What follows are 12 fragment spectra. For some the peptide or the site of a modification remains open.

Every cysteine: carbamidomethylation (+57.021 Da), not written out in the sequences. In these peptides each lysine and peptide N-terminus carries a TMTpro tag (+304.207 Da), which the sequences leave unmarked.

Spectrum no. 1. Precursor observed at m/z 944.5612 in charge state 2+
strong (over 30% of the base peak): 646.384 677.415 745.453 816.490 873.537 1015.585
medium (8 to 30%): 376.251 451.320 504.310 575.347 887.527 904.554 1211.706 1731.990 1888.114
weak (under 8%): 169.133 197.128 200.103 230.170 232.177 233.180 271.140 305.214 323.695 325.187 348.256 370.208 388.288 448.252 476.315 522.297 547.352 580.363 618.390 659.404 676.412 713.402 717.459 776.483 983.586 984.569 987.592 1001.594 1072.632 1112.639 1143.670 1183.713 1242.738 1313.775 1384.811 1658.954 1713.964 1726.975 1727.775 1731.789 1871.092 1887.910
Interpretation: CVPLLQPVPEK (good)
Share of listed intensity explained: 55% | Source protein: Very long-chain specific acyl-CoA dehydrogenase, mitochondrial (ACADVL, A0A9F2RBI8) | Order not fixed by the main ion series: C1-L5
Fragment annotation: 169.133: int(VP-CO), 197.128: int(VP), 305.214: intact tag, 325.187: int(QPV), 451.320: y1, 580.363: y2, 659.404: y3-H2O, 677.415: y3, 776.483: y4, 873.537: y5, 887.527: b5, 983.586: y6-H2O, 984.569: y6-NH3, 987.592: a6, 1001.594: y6, 1015.585: b6, 1112.639: b7, 1183.713: a8, 1211.706: b8, 1888.114: precursor

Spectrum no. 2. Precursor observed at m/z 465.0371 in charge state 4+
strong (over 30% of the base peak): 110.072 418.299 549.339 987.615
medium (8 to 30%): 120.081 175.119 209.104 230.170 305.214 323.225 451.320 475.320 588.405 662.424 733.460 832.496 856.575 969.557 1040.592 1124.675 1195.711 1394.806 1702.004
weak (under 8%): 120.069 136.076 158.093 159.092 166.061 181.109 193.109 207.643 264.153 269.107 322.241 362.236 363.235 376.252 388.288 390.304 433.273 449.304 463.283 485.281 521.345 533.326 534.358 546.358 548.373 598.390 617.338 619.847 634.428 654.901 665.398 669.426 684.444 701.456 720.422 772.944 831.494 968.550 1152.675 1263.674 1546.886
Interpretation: unknown

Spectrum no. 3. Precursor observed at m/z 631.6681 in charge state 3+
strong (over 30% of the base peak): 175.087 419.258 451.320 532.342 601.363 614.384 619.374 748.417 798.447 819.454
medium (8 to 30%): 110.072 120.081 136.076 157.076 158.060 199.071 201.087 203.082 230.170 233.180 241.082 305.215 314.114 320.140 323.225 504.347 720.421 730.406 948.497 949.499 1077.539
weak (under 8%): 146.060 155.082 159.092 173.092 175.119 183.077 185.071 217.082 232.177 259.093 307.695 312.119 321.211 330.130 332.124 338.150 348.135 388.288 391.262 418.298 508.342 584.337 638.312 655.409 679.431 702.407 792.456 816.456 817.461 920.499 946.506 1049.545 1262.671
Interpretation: unknown

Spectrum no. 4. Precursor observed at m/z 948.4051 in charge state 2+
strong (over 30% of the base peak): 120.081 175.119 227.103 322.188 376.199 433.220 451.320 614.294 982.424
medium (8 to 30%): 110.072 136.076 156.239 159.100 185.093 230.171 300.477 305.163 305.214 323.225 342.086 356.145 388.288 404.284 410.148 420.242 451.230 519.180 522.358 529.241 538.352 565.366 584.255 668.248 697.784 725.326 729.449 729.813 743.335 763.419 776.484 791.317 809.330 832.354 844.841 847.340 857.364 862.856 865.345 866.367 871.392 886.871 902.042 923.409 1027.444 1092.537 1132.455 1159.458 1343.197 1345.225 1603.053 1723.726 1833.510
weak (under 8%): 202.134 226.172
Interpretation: unidentified

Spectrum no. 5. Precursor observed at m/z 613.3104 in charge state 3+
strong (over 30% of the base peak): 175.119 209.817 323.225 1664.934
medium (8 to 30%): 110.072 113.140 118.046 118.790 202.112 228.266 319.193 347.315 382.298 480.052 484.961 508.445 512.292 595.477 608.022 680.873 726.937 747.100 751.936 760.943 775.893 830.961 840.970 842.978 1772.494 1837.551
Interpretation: no reliable match

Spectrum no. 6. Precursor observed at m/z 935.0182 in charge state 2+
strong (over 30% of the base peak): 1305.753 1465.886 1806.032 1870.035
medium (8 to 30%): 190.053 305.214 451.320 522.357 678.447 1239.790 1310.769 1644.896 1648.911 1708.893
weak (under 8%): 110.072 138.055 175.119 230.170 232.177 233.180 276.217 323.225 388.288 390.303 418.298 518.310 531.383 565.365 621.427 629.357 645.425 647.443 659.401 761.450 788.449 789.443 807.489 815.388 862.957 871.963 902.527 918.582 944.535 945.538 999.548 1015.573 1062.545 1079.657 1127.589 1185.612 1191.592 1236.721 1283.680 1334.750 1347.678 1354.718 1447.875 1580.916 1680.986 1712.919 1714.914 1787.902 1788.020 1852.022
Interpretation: LLFSFQM(ox)CAK (tentative)
Fragment annotation: 305.214: intact tag, 390.303: a1, 418.298: b1, 451.320: y1, 522.357: y2, 531.383: b2, 678.447: b3, 1127.589: y7-CH4SO, 1191.592: y7, 1283.680: b8-CH4SO, 1347.678: b8, 1354.718: b9-CH4SO

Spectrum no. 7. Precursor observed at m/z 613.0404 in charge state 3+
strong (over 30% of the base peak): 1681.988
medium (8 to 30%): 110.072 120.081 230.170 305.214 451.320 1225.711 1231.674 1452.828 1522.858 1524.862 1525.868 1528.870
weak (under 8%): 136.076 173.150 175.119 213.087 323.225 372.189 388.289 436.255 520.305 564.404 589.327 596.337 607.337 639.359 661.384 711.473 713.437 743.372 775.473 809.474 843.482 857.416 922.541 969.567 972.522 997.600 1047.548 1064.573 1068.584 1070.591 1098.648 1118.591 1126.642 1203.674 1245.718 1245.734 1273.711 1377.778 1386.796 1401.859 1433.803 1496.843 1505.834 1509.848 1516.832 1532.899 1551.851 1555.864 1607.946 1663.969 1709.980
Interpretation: unidentified

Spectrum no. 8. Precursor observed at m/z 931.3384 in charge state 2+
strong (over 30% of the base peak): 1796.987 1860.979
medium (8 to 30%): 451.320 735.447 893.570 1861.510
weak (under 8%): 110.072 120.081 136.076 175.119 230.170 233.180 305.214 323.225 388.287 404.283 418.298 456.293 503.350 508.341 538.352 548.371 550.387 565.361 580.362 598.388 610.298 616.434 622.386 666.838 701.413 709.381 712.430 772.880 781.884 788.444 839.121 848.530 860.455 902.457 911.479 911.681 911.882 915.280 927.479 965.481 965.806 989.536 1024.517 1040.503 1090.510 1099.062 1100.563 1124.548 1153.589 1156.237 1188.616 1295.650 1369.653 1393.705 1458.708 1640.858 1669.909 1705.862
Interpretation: no peptide assigned

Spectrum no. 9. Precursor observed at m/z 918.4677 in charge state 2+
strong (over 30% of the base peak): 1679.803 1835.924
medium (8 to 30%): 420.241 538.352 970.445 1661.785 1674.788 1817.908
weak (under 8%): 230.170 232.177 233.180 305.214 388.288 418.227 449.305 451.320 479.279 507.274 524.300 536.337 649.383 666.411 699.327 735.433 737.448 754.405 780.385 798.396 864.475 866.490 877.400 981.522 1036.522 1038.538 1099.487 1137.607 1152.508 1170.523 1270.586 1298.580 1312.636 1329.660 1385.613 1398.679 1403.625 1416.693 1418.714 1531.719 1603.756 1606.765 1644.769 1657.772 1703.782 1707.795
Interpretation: none found

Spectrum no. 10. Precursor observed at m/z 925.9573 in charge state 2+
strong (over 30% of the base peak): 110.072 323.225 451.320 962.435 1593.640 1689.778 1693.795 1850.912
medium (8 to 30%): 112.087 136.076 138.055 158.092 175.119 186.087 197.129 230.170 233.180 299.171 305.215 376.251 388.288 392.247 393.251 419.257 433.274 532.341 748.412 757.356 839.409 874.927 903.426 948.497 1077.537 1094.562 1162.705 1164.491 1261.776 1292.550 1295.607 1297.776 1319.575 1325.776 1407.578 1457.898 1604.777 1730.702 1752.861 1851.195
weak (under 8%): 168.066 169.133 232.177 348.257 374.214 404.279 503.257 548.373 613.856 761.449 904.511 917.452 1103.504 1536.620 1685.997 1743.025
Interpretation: none found

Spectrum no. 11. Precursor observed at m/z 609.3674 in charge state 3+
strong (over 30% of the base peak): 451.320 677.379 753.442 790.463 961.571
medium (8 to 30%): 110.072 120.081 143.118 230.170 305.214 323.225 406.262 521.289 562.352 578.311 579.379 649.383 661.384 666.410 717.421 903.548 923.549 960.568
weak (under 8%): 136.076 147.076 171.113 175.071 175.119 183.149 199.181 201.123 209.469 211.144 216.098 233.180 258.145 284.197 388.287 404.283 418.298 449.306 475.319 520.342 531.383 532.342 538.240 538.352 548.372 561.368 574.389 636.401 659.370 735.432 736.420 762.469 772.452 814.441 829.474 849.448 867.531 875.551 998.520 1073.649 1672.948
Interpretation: not identified

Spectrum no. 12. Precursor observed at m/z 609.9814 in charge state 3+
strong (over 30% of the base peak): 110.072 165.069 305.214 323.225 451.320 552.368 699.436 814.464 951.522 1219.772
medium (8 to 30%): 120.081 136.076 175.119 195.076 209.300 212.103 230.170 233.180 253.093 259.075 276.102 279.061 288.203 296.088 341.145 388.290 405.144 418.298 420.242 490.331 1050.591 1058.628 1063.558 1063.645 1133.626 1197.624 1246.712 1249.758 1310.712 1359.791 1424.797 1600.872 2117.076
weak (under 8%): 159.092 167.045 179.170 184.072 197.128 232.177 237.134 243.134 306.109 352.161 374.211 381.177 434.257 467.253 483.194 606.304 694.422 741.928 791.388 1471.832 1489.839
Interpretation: not identified

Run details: The sample was sourced from Python bivittatus. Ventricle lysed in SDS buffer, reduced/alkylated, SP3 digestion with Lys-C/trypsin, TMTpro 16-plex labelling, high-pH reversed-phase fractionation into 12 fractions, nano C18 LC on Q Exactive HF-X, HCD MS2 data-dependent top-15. The digestion used trypsin. The spectra were recorded on Q Exactive HF-X. Note that fragments of known charge are reported as if singly charged.